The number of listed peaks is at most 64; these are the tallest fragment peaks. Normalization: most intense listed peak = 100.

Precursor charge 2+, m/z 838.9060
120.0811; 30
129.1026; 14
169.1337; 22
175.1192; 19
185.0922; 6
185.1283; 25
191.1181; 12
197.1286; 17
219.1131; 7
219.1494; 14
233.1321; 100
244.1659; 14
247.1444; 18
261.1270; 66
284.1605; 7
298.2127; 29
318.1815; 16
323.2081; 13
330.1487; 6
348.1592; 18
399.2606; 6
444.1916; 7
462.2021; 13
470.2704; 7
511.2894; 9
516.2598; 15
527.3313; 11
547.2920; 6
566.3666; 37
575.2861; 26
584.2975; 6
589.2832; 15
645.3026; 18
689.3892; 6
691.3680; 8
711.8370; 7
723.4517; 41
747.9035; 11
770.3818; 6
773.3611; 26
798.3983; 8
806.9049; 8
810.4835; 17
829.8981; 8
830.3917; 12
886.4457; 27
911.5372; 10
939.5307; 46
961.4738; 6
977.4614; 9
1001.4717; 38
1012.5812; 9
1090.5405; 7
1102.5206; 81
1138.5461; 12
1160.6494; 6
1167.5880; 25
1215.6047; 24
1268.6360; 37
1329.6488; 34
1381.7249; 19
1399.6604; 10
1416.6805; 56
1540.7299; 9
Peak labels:
175.1192	y1
197.1286	b2-64
233.1321	a2
261.1270	b2
284.1605	b3-64
330.1487	b3-18
348.1592	b3
444.1916	b4-18
462.2021	b4
511.2894	b5-64
516.2598	y3
547.2920	a5
575.2861	b5
645.3026	y4
773.3611	y5
806.9049	precursor-64^2
829.8981	precursor-18^2
830.3917	precursor-17^2
886.4457	y6
1001.4717	y7
1102.5206	y8
1215.6047	y9
1329.6488	y10
1399.6604	y11-17
1416.6805	y11
Likeliest peptide: M(ox)LSNLTDLQEC(nem)IR
Confidence in the match: confident
Error: +3.9 ppm
Matched intensity: 52%
Backbone bonds with an ion: 10 of 12
Order taken from the database: M1-L2, C11-I12

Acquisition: This sample is of Drosophila melanogaster origin. Experimental condition: strain: S2R+; material: cells; silac mix: Hakai knockdown (heavy) vs lacZ control knockdown (light), forward. Digest: trypsin. For these measurements the instrument was Q Exactive Plus and fragmentation was done by HCD.